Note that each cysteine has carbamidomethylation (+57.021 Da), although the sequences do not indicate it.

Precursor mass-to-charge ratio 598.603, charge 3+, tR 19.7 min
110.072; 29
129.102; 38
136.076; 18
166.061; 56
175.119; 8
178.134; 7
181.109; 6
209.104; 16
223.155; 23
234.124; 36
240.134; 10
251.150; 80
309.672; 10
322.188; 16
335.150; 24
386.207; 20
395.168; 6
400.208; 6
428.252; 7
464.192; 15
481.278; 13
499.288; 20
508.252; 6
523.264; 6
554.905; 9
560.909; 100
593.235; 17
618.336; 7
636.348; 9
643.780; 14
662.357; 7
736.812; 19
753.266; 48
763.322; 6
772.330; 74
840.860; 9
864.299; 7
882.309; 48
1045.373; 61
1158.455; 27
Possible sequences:
1. IHAGEKLYECEECR (confident, 99%)
Monoisotopic mass: 1792.7873 Da | Neutral mass: 1792.787 Da | Residues whose order the peaks leave open: G4-E5
Fragment ions: imm(H) at 110.072 | imm(Y) at 136.076 | y1 at 175.119 | internal-HA-CO at 181.109 | internal-HA at 209.104 | a2 at 223.155 | b2 at 251.150 | b6-H2O^2 at 309.672 | b3 at 322.188 | y2 at 335.150 | internal-HAGE at 395.168 | internal-GEKL at 428.252 | y3 at 464.192 | b5 at 508.252 | y13^3 at 560.909 | y4 at 593.235 | b6-H2O at 618.336 | b6 at 636.348 | y9^2 at 643.780 | y11^2 at 736.812 | y5 at 753.266 | y12-H2O^2 at 763.322 | y12^2 at 772.330 | y13^2 at 840.860 | y6-H2O at 864.299 | y6 at 882.309 | y7 at 1045.373 | y8 at 1158.455

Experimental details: Sample details: run type: standard. Method used for fragmentation: HCD. Source: synthetic peptides.